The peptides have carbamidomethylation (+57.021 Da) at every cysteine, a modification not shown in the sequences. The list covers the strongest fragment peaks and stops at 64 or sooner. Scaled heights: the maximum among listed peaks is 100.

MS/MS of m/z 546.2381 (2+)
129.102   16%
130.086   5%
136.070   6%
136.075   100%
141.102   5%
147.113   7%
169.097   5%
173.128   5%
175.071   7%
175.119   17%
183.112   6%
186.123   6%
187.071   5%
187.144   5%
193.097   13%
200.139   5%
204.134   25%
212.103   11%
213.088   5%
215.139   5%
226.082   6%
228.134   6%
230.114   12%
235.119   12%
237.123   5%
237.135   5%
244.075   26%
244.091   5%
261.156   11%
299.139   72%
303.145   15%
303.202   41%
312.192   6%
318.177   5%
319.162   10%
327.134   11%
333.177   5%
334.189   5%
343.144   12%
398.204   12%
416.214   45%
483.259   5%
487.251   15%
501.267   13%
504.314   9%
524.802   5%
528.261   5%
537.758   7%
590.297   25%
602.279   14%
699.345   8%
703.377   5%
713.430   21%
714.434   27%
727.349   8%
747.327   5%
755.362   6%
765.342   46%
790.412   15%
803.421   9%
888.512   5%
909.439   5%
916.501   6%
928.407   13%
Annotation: y1 = 147.113, y2 = 204.134, y3 = 319.162, y4 = 416.214, y5 = 487.251, y6 = 602.279, y7 = 765.342, y8 = 928.407, b2 = 327.134, y1-H2O = 129.102, y1-NH3 = 130.086, y2-H2O = 186.123, y4-H2O = 398.204, y7-H2O = 747.327, a2 = 299.139, internal AP-CO = 141.102, internal AP = 169.097, internal DA = 187.071, internal PN[Deamidated] = 213.088, imm Y = 136.075
Proposed peptide: YYYDAPN[Deamidated]GK (99%)
Modified residues: deamidation on N7
Mass error: +0.8 ppm
Matched intensity: 49%
Neutral mass: 1090.462 Da
Residues the ladder does not order: none

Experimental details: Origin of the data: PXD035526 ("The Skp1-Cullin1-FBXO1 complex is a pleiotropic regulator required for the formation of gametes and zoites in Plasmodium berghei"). Sample origin: Plasmodium berghei anka. Sample details: strain: ANKA; extract: anti-HA co-immunoprecipitation.